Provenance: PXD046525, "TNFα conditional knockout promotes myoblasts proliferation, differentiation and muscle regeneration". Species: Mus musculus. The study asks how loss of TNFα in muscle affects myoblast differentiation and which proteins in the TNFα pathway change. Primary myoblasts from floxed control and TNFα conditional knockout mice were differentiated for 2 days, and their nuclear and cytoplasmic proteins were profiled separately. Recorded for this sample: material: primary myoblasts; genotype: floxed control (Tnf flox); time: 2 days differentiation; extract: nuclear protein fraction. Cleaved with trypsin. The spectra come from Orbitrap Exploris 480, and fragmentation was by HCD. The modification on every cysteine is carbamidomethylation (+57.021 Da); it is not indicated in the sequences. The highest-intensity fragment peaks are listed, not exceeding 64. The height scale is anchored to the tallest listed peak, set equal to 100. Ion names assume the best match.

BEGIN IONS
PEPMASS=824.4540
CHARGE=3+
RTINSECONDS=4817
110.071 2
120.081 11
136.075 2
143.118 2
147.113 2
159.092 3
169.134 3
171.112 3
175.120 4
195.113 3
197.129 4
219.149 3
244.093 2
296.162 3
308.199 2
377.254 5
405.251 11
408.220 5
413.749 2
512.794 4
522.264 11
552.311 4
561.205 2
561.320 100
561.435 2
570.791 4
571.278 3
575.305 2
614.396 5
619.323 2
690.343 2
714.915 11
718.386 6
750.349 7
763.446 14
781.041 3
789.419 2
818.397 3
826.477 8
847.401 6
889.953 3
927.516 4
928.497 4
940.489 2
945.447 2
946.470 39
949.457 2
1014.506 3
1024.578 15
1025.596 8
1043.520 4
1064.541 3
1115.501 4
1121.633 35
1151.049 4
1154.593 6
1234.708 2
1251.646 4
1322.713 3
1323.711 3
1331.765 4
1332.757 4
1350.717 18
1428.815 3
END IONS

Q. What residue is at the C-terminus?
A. It is arginine (R).

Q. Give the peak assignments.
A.
mz,ion
175.120,y1 +R
614.396,y5
826.477,y7 +PD
413.749,y7²⁺
927.516,y8 +T
1024.578,y9 +P
512.794,y9²⁺
1121.633,y10 +P
561.320,y10²⁺
1234.708,y11 +L
1331.765,y12 +P
1428.815,y13 +P
714.915,y13²⁺
763.446,y14²⁺ +P
197.129,b2 +VP
718.386,b7
946.470,b9 +PM
1043.520,b10 +P
1350.717,b13 +PPL
552.311,y10-H2O²⁺
169.134,a2
1322.713,a13
195.113,PP internal
244.093,DQ internal
296.162,PPT internal
308.199,PPL internal
405.251,PPPL internal
1323.711,a13+i
1332.757,y12+i

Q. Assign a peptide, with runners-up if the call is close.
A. VPPPPETPMPPPLPPTPDQVIVR
Match probability: 98%

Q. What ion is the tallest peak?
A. That's y10²⁺ at m/z 561.320, in other words the last 10 residues (PPTPDQVIVR), charge 2+.

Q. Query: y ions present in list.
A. y1, y5, y7, y8, y9, y10, y11, y12, y13 and y14.